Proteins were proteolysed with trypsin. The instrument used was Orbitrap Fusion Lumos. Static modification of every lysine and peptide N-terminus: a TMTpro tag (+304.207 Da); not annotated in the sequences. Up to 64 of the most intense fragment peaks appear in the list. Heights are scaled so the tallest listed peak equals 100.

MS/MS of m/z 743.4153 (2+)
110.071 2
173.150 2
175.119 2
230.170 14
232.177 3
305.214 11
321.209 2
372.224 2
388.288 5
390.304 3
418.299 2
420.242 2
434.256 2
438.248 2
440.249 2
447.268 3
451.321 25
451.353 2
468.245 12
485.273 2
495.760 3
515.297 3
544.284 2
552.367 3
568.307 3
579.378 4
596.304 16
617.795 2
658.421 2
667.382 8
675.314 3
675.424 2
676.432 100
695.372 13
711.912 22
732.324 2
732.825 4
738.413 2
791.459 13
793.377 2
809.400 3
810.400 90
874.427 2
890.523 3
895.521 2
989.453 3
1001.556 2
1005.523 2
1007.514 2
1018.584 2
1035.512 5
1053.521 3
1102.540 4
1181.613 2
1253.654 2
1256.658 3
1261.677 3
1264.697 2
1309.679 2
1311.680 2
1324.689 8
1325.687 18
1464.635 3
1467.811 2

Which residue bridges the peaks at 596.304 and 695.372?
That is a gap of 99.068, so it matches valine (V) (residue mass 99.068).

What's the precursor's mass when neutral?
1484.816 Da, obtained as 2 × (m/z − 1.00728).

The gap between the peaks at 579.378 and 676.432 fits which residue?
The difference is 97.054, which corresponds to proline (P), residue mass 97.053.

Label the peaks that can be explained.
305.214 whole tag, 440.249 a1, 451.321 y1, 468.245 b1, 568.307 a2, 579.378 y2, 596.304 b2, 658.421 y3-H2O, 667.382 a3, 676.432 y3, 695.372 b3, 791.459 y4, 793.377 b4-NH3, 810.400 b4, 890.523 y5, 1001.556 y6-NH3, 1007.514 a6, 1018.584 y6, 1035.512 b6

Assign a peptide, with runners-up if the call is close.
M(+31.99)QVDPQK - high

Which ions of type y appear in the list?
y1, y2, y3, y4, y5 and y6.

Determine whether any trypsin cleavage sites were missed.
Missed sites: 0.

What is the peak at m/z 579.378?
m/z 579.378, ion y2, the last 2 residues (QK), charge 1+.